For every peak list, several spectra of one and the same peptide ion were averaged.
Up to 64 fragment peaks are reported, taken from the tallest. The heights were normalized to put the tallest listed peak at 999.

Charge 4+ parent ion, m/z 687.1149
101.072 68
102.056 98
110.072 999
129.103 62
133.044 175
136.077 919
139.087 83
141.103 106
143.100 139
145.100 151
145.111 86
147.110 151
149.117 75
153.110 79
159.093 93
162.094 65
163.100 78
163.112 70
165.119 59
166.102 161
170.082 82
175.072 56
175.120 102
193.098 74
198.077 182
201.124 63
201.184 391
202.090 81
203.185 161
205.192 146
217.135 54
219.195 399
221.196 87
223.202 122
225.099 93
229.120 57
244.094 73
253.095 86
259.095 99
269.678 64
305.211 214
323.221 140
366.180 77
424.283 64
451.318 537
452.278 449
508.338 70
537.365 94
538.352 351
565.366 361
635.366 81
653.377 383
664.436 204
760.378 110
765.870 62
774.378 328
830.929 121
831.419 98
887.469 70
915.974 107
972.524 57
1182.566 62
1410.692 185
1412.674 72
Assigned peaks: 110.072 -> immonium H | 136.077 -> immonium Y | 451.318 -> y1 | 452.278 -> b1 | 653.377 -> y3 | 565.366 -> b2 | 538.352 -> y2 | 774.378 -> b10 2+ | 305.211 -> tag ion | 664.436 -> b3 | 1410.692 -> b9 | 133.044 -> immonium C(cam) | 830.929 -> b11 2+ | 915.974 -> b13 2+ | 831.419 -> b11 2+ isotope | 102.056 -> immonium E | 537.365 -> a2 | 225.099 -> int. DH-CO | 253.095 -> int. DH | 635.366 -> y3-H2O | 366.180 -> int. IDH | 244.094 -> int. NE | 887.469 -> b12 2+ | 269.678 -> y2 2+ | 424.283 -> a1 | 201.124 -> int. DI-CO | 765.870 -> b10-NH3 2+ | 1182.566 -> b7 | 229.120 -> int. DI | 972.524 -> y6
Sequence: [+304.2054]-FLVC[+57.0215]NEDIDHIIGYVDSK[+304.2054], probability 0.99
Elemental formula: C109[13C]14H193N29[15N]2O37S | Species: Escherichia coli

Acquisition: The sample analysed here came from Escherichia coli. The experiment used HCD for fragmentation.